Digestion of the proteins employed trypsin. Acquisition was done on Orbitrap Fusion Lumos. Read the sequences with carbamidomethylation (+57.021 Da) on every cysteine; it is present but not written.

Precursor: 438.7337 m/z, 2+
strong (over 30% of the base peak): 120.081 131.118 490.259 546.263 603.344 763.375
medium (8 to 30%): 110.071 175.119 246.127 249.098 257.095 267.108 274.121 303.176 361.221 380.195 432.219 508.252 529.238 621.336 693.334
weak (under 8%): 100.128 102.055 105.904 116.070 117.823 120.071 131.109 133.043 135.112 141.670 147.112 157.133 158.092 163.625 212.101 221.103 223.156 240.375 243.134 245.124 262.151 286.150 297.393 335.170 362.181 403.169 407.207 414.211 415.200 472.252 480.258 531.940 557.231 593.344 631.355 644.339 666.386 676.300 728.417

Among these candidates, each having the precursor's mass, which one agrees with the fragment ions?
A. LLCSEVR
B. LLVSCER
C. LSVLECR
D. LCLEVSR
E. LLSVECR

Option D: LCLEVSR. Matched b and y ions per candidate: 3 for A, 2 for B, 2 for C, 7 for D and 2 for E.

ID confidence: firm
Peaks accounted for:
* 102.055 = Imm-E
* 133.043 = Imm-C(cam)
* 158.092 = y1-17
* 175.119 = y1
* 243.134 = int(LE)
* 245.124 = y2-17
* 246.127 = a2
* 262.151 = y2
* 274.121 = b2
* 361.221 = y3
* 472.252 = y4-18
* 490.259 = y4
* 603.344 = y5
* 763.375 = y6